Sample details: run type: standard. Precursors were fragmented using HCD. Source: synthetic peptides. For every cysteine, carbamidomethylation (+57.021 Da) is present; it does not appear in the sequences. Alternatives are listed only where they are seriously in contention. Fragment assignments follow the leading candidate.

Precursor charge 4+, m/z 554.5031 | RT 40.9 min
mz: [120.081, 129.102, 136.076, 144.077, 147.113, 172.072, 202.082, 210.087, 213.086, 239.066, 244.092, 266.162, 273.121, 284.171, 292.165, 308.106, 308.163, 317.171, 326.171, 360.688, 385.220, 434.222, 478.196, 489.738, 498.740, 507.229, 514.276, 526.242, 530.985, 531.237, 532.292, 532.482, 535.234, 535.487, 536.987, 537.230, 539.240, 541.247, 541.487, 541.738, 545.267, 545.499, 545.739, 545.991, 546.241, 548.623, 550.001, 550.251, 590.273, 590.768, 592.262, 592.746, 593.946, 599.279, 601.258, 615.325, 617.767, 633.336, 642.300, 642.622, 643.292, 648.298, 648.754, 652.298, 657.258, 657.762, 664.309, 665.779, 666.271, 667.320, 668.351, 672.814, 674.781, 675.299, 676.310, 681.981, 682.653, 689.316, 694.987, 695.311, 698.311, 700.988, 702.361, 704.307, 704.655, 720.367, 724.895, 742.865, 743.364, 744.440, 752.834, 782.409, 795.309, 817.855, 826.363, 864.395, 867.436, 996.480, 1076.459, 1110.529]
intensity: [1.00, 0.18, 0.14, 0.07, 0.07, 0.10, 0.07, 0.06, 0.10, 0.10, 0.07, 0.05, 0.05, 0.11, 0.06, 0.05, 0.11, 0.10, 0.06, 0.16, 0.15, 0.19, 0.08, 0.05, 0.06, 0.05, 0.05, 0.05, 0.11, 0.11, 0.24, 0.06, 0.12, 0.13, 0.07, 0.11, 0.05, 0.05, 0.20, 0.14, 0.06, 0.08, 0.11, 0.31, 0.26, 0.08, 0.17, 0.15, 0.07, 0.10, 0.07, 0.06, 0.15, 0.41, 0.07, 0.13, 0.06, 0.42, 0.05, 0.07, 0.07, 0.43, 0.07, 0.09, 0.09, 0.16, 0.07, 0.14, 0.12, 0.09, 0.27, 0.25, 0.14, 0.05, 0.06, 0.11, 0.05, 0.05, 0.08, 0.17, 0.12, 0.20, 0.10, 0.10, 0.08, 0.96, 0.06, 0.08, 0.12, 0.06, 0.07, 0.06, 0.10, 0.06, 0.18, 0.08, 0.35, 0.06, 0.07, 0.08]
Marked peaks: 120.08 Imm-F; 129.10 y1-H2O; 136.08 Imm-Y; 144.08 a2; 147.11 y1; 172.07 b2; 202.08 int. SN; 244.09 int. NE; 266.16 y2-H2O; 273.12 b3; 284.17 y2; 292.17 int. YK; 308.11 int. FC; 308.16 y5-H2O(2+); 317.17 y5(2+); 360.69 y6(2+); 385.22 y3; 434.22 y7(2+); 478.20 int. FSNE; 489.74 y8-H2O(2+); 498.74 y8(2+); 514.28 y4-H2O; 532.29 y4; 550.00 prec-H2O(4+); 550.25 prec-NH3(4+); 590.27 y10-H2O(2+); 590.77 y10-NH3(2+); 593.95 y14(3+); 599.28 y10(2+); 601.26 b10-H2O(2+); 615.33 y5-H2O; 633.34 y5; 648.30 y15(3+); 664.31 y11-NH3(2+); 665.78 b11-H2O(2+); 666.27 b11-NH3(2+); 672.81 y11(2+); 674.78 b11(2+); 681.98 y16(3+); 700.99 y17(3+); 702.36 y6-H2O; 720.37 y6; 752.83 y12(2+); 817.86 y13-NH3(2+); 826.36 y13(2+); 867.44 y7; 996.48 y8; 1110.53 y9
Assignment: NGTYKFCFSNEFSTFTHK (prob. 99%)
Precursor error: -0.3 ppm
Matched intensity: 62%
Cleavages seen: 17 of 17
Neutral mass: 2213.983 Da
Stretches of unproven order: none